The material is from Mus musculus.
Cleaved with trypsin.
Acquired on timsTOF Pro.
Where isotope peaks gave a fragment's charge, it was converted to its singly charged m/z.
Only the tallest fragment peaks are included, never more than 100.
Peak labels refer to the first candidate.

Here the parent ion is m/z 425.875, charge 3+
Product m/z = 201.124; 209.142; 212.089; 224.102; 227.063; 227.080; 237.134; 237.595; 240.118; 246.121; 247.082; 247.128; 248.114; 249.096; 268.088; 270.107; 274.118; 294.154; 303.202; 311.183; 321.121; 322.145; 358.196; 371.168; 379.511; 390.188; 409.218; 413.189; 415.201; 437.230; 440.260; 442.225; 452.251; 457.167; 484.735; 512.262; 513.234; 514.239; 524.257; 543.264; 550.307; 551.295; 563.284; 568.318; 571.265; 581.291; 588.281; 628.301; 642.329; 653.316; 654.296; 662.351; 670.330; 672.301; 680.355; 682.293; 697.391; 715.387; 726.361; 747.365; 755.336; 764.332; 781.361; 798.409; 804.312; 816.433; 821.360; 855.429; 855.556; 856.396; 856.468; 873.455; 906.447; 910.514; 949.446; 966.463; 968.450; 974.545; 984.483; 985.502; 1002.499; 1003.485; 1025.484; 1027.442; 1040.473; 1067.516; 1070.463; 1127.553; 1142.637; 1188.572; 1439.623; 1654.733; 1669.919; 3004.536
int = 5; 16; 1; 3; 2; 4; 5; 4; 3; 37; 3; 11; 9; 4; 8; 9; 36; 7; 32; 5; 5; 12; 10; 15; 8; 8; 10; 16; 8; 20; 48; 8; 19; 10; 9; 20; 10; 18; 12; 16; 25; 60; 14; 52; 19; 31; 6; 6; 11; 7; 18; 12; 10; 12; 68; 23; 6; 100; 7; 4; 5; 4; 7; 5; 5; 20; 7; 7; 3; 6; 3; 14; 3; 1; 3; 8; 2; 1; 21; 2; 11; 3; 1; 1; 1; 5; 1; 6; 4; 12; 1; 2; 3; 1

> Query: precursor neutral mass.
Applying (m/z − 1.00728) × 3 yields 1274.603 Da.

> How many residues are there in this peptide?
Residues: 11.

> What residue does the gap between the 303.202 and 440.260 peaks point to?
Measured gap 137.058 versus residue mass 137.059: a match to histidine (H).

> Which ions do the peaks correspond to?
y3 +VGK 303.20; y4 +H 440.26; y5 +Q 568.32; y6 +F 715.39; y6(2+) 358.20; y7 +T 816.43; y8 +G 873.46; y8(2+) 437.23; y9 +E 1002.50; y10 +W 1188.57; b2 +SW 274.12; y5-17 551.30; y9-18 984.48; a2 246.12; int HV 237.13; int HVG 294.15; int FQH 413.19; int FQHV 512.26; int TFQH 514.24

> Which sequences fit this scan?
* SWEGTFQHVGK, 0.99

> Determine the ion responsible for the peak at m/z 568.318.
Ion: y5. m/z: 568.318. Corresponds to the last 5 residues (QHVGK), charge 1+.